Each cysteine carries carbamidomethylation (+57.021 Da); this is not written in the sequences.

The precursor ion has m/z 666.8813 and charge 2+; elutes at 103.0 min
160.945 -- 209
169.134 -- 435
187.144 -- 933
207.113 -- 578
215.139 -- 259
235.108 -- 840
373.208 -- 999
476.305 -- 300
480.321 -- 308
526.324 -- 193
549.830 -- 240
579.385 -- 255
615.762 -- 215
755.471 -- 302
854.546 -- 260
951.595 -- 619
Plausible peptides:
1) YAFPVALVVPEK - 0.90
PTMs: none; Elemental formula: C66H101N13O16; Explained intensity: 64%; Bond coverage: 5 of 11; Neutral mass: 1331.748 Da
Peak assignments:
y3: 373.21
y7: 755.47
y8: 854.55
y9: 951.60
y9++: 476.31
y10++: 549.83
b2: 235.11
a2: 207.11
internal PVALV: 480.32

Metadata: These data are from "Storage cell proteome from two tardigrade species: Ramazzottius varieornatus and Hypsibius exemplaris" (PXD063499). Species in the dataset: Ramazzottius varieornatus and Hypsibius exemplaris. The sample: material: storage cells; treatment: starved 48 h. The digesting enzyme was trypsin. Spectra were recorded on Orbitrap Exploris 480 using HCD fragmentation.